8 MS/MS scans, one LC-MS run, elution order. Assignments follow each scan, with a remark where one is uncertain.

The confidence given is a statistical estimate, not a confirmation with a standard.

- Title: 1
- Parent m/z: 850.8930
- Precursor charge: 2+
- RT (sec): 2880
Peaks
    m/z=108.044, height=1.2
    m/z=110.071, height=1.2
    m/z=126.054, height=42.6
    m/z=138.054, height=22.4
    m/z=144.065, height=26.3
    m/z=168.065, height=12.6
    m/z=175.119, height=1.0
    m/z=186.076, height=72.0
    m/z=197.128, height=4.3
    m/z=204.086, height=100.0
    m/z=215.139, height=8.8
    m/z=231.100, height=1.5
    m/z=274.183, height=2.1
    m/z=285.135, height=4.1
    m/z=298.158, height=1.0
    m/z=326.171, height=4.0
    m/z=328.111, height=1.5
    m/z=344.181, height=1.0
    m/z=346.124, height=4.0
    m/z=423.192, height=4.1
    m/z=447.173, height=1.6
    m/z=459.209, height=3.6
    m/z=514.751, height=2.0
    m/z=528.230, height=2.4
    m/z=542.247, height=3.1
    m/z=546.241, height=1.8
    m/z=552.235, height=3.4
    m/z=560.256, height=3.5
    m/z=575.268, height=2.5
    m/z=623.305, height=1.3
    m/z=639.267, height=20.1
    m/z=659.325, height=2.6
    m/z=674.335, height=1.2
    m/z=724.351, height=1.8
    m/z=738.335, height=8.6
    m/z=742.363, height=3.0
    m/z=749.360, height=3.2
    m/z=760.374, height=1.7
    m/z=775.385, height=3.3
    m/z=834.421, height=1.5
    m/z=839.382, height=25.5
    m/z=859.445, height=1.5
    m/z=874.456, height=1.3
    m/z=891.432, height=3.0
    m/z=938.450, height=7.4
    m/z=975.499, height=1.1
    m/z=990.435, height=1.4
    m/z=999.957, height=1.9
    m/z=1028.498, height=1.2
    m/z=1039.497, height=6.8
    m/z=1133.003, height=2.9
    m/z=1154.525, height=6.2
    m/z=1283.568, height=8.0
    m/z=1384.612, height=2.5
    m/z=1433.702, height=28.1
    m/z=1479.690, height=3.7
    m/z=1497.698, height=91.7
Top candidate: LTEDTVTVSEM(+15.99)EK with O-linked sugar of composition HexNAc1 (+203.079 Da); the site is not settled, 0.90
Assigned peaks: y3 +M(+15.99)EK (423.192), y4 +E (552.235), y5 +S (639.267), y6 +V (738.335), y7 +T (839.382), y8 +V (938.450), y9 +T (1039.497), y10 +D (1154.525), y11 +E (1283.568), y12 +T (1384.612), b2 +LT (215.139), b3 +E (344.181), b4 +D (459.209), b5 +T (560.256), b6 +V (659.325), b7 +T (760.374), b8 +V (859.445), y5-CH4SO (575.268), y6-CH4SO (674.335), y7-CH4SO (775.385), y8-CH4SO (874.456), y9-CH4SO (975.499), b2-H2O (197.128), b3-H2O (326.171), b5-H2O (542.247), b7-H2O (742.363), HexNAc fragment oxonium (138.054), HexNAc fragment oxonium (144.065), HexNAc-2H2O oxonium (168.065), HexNAc-H2O oxonium (186.076), HexNAc oxonium (204.086), Y0(2+) (749.360), Y0 (1497.698), int TED-H2O (328.111), int TED (346.124), int TEDT (447.173)

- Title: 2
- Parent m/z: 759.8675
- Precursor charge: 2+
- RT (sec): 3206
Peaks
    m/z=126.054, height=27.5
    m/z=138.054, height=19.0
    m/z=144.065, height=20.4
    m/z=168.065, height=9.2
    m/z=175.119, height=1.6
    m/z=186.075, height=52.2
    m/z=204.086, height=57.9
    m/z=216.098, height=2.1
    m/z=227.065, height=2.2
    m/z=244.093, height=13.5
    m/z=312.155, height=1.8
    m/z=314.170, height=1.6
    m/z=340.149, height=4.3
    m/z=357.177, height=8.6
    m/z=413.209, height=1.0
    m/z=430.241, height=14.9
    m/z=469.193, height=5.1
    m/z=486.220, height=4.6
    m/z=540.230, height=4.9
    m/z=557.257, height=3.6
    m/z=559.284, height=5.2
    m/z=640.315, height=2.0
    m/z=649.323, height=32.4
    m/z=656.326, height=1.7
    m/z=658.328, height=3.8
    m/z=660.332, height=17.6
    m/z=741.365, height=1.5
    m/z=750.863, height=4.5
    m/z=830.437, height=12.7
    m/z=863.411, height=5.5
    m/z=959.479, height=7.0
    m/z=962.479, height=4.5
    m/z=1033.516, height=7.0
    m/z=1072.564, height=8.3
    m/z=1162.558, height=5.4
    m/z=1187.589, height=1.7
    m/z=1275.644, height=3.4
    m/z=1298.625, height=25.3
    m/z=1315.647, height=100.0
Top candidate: QDLEAVTEPSAR, carrying O-linked sugar of composition HexNAc1 (+203.079 Da) at an undetermined site, 0.90
Assigned peaks: y1 +R (175.119), y4 +PSA (430.241), y5 +E (559.284), y6 +T (660.332), y8 +AV (830.437), y9 +E (959.479), y10 +L (1072.564), y11 +D (1187.589), b2 +QD (244.093), b3 +L (357.177), b4 +E (486.220), b5 +A (557.257), b6 +V (656.326), b2-NH3 (227.065), b3-NH3 (340.149), b4-NH3 (469.193), b5-NH3 (540.230), a2 (216.098), HexNAc fragment oxonium (138.054), HexNAc fragment oxonium (144.065), HexNAc-2H2O oxonium (168.065), HexNAc-H2O oxonium (186.075), HexNAc oxonium (204.086), Y0(2+) (658.328), Y0 (1315.647), int LEA (314.170)

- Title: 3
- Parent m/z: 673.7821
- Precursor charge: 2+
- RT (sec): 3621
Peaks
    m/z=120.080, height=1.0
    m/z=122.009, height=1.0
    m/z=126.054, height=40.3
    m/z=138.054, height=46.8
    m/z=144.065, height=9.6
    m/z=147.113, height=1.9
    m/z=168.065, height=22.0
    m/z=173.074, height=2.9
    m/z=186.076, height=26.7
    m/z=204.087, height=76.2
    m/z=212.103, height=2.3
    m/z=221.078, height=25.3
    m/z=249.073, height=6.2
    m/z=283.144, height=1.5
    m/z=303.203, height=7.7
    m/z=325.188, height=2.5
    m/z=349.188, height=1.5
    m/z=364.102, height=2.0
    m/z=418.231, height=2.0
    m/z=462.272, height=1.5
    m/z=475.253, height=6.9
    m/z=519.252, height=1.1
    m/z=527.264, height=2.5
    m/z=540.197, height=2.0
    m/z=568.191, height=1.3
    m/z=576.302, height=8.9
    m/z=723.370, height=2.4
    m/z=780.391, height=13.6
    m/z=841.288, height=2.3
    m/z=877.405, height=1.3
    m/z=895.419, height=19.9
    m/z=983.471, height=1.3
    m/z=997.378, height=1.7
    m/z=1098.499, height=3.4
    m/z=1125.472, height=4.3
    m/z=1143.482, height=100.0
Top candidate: C(+45.99)VDGFT(+203.08)GDGVK, 0.90
Error: -2.5 ppm; Explained intensity: 86%; Residues whose order the peaks leave open: C1-V2, G9-V10
Assigned peaks: y1 +K (147.113), y3 +GV (303.203), y4 +D (418.231), y5 +G (475.253), y6 +T (576.302), y7 +F (723.370), y8 +G (780.391), y9 +D (895.419), b2 +C(+45.99)V (249.073), b3 +D (364.102), b5 +GF (568.191), b8 +TGD (841.288), b10 +GV (997.378), y9-H2O (877.405), a1 (122.009), a2 (221.078), a5 (540.197), HexNAc fragment oxonium (138.054), HexNAc fragment oxonium (144.065), HexNAc-2H2O oxonium (168.065), HexNAc-H2O oxonium (186.076), HexNAc oxonium (204.087), Y0 (1143.482), imm F (120.080)

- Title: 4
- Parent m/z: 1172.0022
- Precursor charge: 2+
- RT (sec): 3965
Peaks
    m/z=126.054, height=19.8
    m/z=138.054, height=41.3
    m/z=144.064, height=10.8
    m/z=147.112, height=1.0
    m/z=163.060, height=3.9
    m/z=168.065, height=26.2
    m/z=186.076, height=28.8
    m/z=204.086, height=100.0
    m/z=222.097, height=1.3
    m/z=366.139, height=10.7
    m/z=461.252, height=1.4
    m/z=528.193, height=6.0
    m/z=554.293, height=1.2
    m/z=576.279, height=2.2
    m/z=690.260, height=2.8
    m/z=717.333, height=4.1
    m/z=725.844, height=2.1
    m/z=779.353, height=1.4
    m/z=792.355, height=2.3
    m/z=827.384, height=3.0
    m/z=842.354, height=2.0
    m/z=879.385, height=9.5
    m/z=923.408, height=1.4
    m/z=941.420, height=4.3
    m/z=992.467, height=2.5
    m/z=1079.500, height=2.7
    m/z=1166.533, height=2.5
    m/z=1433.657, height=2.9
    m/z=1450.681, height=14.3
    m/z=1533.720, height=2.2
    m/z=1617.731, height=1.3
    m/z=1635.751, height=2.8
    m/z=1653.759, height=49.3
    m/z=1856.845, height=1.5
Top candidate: GLN(+892.32)SSISTDDWQK, 0.90
Error: -0.4 ppm; Explained intensity: 86%; Residues whose order the peaks leave open: G1-N3, T8-D9, W11-Q12
Assigned peaks: y1 +K (147.112), y3 +WQ (461.252), y4 +D (576.279), y6 +TD (792.355), y7 +S (879.385), y8 +I (992.467), y9 +S (1079.500), y10 +S (1166.533), b6-H2O (554.293), HexNAc fragment oxonium (138.054), HexNAc fragment oxonium (144.064), HexNAc-2H2O oxonium (168.065), HexNAc-H2O oxonium (186.076), HexNAc oxonium (204.086), HexHexNAc oxonium (366.139), Hex2HexNAc oxonium (528.193), Y0(2+) (725.844), Y1(2+) (827.384), Y0 (1450.681), Y1 (1653.759), Y2 (1856.845)

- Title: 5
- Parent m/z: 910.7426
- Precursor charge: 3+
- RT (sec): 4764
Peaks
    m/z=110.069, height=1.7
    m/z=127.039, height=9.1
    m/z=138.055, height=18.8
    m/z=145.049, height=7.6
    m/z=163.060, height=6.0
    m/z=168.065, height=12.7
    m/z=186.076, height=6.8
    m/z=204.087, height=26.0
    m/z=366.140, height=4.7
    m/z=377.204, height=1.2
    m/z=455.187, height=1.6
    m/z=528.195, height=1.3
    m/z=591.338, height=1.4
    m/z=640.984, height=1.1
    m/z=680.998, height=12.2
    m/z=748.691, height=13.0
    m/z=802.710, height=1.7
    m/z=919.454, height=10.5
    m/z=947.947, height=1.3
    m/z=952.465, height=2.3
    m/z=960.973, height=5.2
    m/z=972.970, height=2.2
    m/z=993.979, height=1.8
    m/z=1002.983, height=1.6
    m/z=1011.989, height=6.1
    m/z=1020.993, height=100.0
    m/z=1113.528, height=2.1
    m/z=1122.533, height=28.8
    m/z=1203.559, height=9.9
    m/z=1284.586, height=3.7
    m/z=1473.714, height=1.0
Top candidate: HN(+892.32)ITFEFKDDTLTEK, 0.90
Error: -0.2 ppm; Explained intensity: 84%; Residues whose order the peaks leave open: H1-I3, T4-D10, T11-L12, T13-K15
Assigned peaks: y3 +TEK (377.204), y5 +TL (591.338), y12 (1473.714), HexNAc fragment oxonium (138.055), HexNAc-2H2O oxonium (168.065), HexNAc-H2O oxonium (186.076), HexNAc oxonium (204.087), HexHexNAc oxonium (366.140), Hex2HexNAc oxonium (528.195), Y1(3+) (680.998), Y2(3+) (748.691), Y3(3+) (802.710), Y0(2+) (919.454), Y1(2+) (1020.993), Y2(2+) (1122.533), Y3(2+) (1203.559), Y4(2+) (1284.586), imm H (110.069)

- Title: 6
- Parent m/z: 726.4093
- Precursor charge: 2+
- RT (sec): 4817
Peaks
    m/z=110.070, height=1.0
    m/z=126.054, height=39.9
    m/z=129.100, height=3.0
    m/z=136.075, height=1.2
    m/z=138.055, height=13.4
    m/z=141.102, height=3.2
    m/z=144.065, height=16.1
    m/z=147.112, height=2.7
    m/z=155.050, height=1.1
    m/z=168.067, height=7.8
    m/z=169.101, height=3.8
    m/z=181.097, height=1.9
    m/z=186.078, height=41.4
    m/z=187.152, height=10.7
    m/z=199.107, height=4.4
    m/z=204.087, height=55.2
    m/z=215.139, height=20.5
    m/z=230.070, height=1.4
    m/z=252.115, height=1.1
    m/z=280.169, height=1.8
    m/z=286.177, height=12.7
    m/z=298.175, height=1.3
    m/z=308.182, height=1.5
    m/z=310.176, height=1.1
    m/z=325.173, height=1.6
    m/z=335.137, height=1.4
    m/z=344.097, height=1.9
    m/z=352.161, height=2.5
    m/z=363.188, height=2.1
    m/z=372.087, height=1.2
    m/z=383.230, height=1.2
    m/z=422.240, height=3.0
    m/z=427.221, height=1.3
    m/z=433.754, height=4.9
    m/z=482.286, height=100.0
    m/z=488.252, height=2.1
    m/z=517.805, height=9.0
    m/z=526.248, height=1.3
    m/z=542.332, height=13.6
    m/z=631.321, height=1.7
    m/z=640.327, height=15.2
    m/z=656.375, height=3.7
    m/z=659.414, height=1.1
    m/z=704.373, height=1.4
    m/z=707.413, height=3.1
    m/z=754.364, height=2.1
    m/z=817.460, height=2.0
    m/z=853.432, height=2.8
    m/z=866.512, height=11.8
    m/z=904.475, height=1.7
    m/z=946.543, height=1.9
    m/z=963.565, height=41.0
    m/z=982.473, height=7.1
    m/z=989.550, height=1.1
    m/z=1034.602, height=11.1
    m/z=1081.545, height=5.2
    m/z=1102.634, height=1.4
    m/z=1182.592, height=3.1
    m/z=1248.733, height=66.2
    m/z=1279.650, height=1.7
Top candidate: T(+203.08)LAPPLNPGGALK, 0.90
Error: +0.6 ppm; Explained intensity: 75%; Residues whose order the peaks leave open: T1-L2, P5-L6, P8-A11
Assigned peaks: y1 +K (147.112), y6 (542.332), y7 +N (656.375), y9 +PL (866.512), y10 +P (963.565), y10(2+) (482.286), y11 +A (1034.602), y11(2+) (517.805), b2 +TL (215.139), b3 +A (286.177), b4 +P (383.230), b7 +PLN (707.413), b11 (989.550), b12 +L (1102.634), y10-NH3 (946.543), HexNAc fragment oxonium (138.055), HexNAc fragment oxonium (144.065), HexNAc-2H2O oxonium (168.067), HexNAc-H2O oxonium (186.078), HexNAc oxonium (204.087), Y0 (1248.733), int PPLN (422.240)

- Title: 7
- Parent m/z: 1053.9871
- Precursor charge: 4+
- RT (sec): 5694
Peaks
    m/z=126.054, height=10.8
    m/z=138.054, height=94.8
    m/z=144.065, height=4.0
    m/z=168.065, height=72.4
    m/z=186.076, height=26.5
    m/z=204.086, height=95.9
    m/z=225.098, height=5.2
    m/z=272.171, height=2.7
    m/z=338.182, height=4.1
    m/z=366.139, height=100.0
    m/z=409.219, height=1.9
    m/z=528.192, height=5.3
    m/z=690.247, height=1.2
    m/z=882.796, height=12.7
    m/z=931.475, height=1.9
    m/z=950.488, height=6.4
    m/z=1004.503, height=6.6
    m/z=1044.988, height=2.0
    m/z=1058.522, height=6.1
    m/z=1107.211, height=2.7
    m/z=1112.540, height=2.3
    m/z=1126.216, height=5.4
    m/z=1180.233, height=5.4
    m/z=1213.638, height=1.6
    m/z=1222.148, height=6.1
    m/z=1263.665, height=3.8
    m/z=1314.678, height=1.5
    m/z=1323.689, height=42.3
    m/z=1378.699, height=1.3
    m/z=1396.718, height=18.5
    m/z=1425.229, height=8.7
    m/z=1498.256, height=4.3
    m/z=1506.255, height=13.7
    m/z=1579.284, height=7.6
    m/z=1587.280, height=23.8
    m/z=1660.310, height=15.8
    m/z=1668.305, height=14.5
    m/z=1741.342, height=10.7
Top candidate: none found

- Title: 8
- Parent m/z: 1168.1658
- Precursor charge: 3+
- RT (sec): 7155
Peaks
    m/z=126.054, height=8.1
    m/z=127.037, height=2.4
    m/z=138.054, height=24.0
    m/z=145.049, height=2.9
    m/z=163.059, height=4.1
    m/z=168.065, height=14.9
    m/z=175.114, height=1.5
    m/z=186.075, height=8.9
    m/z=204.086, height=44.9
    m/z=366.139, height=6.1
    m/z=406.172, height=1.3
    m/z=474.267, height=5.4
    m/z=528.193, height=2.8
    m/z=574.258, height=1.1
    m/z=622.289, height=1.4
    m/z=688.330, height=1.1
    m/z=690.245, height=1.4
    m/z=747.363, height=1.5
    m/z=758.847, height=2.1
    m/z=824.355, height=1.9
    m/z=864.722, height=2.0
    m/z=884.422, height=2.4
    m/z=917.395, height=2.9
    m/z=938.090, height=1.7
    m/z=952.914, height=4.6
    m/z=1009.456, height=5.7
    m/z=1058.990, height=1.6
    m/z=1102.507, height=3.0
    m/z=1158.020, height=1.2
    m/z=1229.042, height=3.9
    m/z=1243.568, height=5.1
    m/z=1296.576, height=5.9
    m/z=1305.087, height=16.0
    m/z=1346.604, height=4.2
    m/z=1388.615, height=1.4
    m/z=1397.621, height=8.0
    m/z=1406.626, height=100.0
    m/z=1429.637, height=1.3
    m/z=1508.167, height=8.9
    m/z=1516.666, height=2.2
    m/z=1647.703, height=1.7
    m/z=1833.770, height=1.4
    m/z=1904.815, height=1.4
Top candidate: YN(+892.32)QSVIAWMSGEPFDHSADGLER selected as M+1, 0.90
Explained intensity: 85%; Residues whose order the peaks leave open: Y1-Q3, G11-E12, P13-D15, S17-D19, G20-R23
Assigned peaks: y4 (474.267), y7 +SAD (747.363), y8 +H (884.422), y11 +PFD (1243.568), y11(2+) (622.289), y13 +GE (1429.637), y14 +S (1516.666), y15 +M (1647.703), y15(2+) (824.355), y16 +W (1833.770), y16(2+) (917.395), y17 +A (1904.815), y17(2+) (952.914), y18(2+) +I (1009.456), y19(2+) +V (1058.990), y20(2+) +S (1102.507), b3 +YNQ (406.172), y21-NH3(2+) (1158.020), b5-H2O (574.258), b6-NH3 (688.330), HexNAc fragment oxonium (138.054), HexNAc-2H2O oxonium (168.065), HexNAc-H2O oxonium (186.075), HexNAc oxonium (204.086), HexHexNAc oxonium (366.139), Hex2HexNAc oxonium (528.193), Y1(3+) (938.090), Y0(2+) (1305.087), Y1(2+) (1406.626), Y2(2+) (1508.167)

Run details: The biological material was derived from Heligmosomoides polygyrus bakeri. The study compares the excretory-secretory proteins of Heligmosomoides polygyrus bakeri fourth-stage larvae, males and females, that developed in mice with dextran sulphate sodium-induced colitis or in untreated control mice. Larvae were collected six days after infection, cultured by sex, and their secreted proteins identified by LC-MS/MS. The sample: material: excretory-secretory products; time: L4 stage (6 days post infection). The proteins had been digested by trypsin. Instrument of acquisition: LTQ Orbitrap Elite.